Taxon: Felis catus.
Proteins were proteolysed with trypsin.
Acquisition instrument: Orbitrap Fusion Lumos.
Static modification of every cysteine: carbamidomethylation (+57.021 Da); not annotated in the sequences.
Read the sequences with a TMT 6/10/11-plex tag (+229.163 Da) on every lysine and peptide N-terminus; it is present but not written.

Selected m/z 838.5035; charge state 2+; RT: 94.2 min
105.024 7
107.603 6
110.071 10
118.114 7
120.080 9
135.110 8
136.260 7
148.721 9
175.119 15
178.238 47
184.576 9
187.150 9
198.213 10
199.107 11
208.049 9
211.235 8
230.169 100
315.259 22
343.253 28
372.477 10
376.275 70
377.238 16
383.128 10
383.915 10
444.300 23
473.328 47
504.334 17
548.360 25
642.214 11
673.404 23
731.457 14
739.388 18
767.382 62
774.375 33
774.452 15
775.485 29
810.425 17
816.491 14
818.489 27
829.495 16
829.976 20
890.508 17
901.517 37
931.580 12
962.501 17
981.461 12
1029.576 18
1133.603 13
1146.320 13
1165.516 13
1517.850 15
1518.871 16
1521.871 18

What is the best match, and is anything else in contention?
- ITTQLDQVTAK, firm

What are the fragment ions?
ion	m/z
y1	376.275
y3	548.360
y5	775.485
y6	890.508
b1	343.253
b2	444.300
b4	673.404
b6	901.517
b7	1029.576
a1	315.259
parent-H2O++	829.495
tag ion	230.169

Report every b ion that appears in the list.
b1, b2, b4, b6 and b7.

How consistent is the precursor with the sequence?
With a calculated m/z of 838.5034, the error comes to +0.2 ppm.